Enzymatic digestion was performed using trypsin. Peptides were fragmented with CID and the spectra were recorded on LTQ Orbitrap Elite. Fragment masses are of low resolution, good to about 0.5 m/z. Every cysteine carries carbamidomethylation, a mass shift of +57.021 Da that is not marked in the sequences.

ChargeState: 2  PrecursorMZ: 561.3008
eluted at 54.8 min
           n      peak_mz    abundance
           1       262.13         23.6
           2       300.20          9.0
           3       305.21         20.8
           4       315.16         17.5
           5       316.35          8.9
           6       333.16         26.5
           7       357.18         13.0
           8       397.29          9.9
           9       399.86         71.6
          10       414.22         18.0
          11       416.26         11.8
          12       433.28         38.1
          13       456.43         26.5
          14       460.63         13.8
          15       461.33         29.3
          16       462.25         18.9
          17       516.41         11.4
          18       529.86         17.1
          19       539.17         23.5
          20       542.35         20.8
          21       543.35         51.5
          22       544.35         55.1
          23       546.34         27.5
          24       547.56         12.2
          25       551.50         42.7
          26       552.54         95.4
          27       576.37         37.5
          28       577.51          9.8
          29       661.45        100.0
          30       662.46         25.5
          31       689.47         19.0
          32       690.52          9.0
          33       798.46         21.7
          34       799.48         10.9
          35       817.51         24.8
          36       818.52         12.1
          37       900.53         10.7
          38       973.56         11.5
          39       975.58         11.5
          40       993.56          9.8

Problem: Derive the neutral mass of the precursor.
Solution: Mass (neutral) 1120.587 Da, computed as (m/z − 1.00728) × 2.

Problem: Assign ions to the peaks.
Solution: 305.21 -> y_3 +TGK; 433.28 -> y_4 +Q; 546.34 -> y_5 +I; 661.45 -> y_6 +D; 798.46 -> y_7 +H; 399.86 -> y_7++; 456.43 -> y_8++ +L; 461.33 -> b_4; 576.37 -> b_5 +D; 689.47 -> b_6 +I; 817.51 -> b_7 +Q; 975.58 -> b_9 +TG; 416.26 -> y_4-NH3; 993.56 -> y_9-NH3; 900.53 -> b_8-H2O; 552.54 -> parent-H2O++; 577.51 -> b_5 isotope; 662.46 -> y_6 isotope; 690.52 -> b_6 isotope; 818.52 -> b_7 isotope

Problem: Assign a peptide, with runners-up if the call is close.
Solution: (-17.03)-QVLHDIQTGK
Confidence in the match: secure

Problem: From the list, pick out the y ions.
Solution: y3, y4, y5, y6, y7 and y8.

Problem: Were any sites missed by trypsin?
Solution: Zero missed sites.